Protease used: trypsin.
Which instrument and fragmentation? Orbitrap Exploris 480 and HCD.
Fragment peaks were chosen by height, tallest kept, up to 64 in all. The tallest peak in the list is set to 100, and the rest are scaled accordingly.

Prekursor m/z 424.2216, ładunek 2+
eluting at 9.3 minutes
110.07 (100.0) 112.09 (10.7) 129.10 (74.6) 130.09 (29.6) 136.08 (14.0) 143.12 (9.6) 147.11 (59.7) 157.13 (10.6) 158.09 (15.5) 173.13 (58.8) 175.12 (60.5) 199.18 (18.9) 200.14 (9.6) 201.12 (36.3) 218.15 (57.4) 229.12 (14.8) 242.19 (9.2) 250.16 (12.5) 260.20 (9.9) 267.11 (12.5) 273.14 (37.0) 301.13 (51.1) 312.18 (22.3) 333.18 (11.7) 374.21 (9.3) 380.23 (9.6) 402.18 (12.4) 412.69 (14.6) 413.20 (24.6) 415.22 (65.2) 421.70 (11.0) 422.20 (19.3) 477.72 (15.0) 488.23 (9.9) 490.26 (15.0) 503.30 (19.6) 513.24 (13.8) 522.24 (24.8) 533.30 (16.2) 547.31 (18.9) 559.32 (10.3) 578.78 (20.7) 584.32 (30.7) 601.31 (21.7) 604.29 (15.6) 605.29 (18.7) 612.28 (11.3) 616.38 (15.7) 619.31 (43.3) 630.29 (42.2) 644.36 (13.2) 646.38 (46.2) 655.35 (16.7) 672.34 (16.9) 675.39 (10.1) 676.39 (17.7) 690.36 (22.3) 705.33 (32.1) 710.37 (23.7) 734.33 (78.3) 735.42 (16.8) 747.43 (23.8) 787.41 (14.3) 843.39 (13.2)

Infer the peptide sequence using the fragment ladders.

The precursor ion at m/z 424.2216 carries charge 2+, so its neutral mass is 846.429 Da.

Reading the y ions from the C-terminus, with water plus a proton (19.018) as the start:
y1 147.11: +128.09 = K
y2 218.15: +71.04 = A
y3 333.18: +115.03 = D
y5 547.31: +214.13 = a gap (could be L/I + T, in either order)
y6 710.37: +163.06 = Y
Gap between the last y ion and the whole peptide (MH+): 137.07 = H

The b ladder begins at 1.007 (a proton) and is read from the N-terminus:
b2 301.13: +300.12 = a gap (could be H + Y, or N + W, in either order)
b3 402.18: +101.05 = T
b5 630.29: +228.11 = a gap (could be D + L/I, or E + V, or M + P, in either order)
MH+ less water exceeds the last b ion by 199.14, corresponding to a gap (could be A + K, in either order)

Given the precursor mass, the b ion at 402.18 and the y ion at 333.18 break bonds that are 113.08 apart: L/I

This spectrum was matched to HYTIDAK, which has a computed mass of 846.424 Da. The mass differences alone cannot distinguish L from I.

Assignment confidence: 0.99
Assignments: y1 = 147.11; y2 = 218.15; y3 = 333.18; y5 = 547.31; y6 = 710.37; b2 = 301.13; b3 = 402.18; b5 = 630.29; y1-18 = 129.10; y1-17 = 130.09; y2-18 = 200.14; y2-17 = 201.12; b5-18 = 612.28; a2 = 273.14; imm H = 110.07; imm Y = 136.08
Likely co-fragmented peptide: RVVNDALEAKR [z=3] - y1 = 175.12; y4 = 503.30; b5 = 584.32; y5 = 616.38; b6 = 655.35